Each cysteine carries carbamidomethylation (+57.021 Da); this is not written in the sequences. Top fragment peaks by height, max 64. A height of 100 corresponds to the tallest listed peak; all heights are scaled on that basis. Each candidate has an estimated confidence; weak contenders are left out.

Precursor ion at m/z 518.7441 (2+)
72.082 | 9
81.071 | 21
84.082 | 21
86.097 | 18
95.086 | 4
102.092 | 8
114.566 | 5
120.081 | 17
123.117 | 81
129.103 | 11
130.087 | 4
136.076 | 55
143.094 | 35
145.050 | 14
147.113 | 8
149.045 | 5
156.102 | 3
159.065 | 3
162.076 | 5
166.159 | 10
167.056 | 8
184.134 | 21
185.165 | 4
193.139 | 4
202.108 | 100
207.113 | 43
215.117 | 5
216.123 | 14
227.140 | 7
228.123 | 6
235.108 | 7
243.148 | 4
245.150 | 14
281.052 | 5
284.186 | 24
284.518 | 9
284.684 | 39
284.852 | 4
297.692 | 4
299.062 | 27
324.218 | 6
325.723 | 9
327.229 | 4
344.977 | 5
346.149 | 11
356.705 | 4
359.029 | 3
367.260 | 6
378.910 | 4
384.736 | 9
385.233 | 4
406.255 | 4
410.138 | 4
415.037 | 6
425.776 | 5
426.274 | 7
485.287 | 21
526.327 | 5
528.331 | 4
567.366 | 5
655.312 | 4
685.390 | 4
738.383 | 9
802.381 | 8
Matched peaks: y1 +K = 147.113; y5 = 655.312; y6 +F = 802.381; b2 +AY = 235.108; y1-H2O = 129.103; y1-NH3 = 130.087; y6-CH4SO = 738.383; a2 = 207.113; immonium V = 72.082; immonium K-NH3 = 84.082; immonium F = 120.081; immonium Y = 136.076
First choice: AYFDM[Oxidation]FVK
ID confidence: probable
Precursor error: +0.1 ppm | Matched intensity: 23% | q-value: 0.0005 | From protein: Peptide-methionine (S)-S-oxide reductase (Esi_0004_0262, D8LMK2) | Protein positions: 167-174 | Organism: Ectocarpus siliculosus | Measured neutral mass: 1035.474 Da

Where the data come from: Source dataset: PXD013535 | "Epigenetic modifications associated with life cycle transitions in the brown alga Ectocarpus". The analysed material came from Ectocarpus siliculosus. Sample details: strain: Ec32; material: histones from isolated nuclei; extract: acid-extracted histones, SDS-PAGE gel band, protease digest. The enzyme used for digestion was trypsin. Recorded with HCD fragmentation (instrument: Q Exactive HF-X).